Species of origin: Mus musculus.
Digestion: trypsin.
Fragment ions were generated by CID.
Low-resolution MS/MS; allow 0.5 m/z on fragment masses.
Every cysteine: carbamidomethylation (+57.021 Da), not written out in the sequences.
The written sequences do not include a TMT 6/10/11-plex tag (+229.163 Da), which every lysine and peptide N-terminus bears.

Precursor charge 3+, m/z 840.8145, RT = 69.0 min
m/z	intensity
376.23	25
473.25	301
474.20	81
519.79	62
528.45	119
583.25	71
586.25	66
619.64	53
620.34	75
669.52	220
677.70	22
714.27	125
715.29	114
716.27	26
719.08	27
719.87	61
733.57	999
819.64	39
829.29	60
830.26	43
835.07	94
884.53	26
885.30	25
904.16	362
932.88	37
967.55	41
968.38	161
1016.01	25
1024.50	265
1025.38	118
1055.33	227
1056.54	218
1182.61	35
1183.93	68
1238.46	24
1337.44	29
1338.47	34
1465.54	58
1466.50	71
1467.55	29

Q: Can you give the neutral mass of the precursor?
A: (m/z − 1.00728) × 3 = 2519.422 Da.

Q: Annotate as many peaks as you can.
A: {"y1": 376.23, "y2": 473.25, "y2 13C": 474.20, "y8^2": 528.45, "y9-H2O^2": 583.25, "y3": 586.25, "b7^2": 619.64, "b8^2": 669.52, "y5": 714.27, "b9^2": 733.57, "y6": 829.29, "parent-H2O^3": 835.07, "b12^2": 904.16, "b14^2": 968.38, "b15^2": 1024.50, "y8": 1055.33, "b7": 1238.46, "b8": 1337.44}

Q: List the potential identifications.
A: QKPPEAEVQPEDGALPK
How sure: 0.99
Other possibilities: nothing close

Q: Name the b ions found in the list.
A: b7, b8, b9, b12, b14 and b15.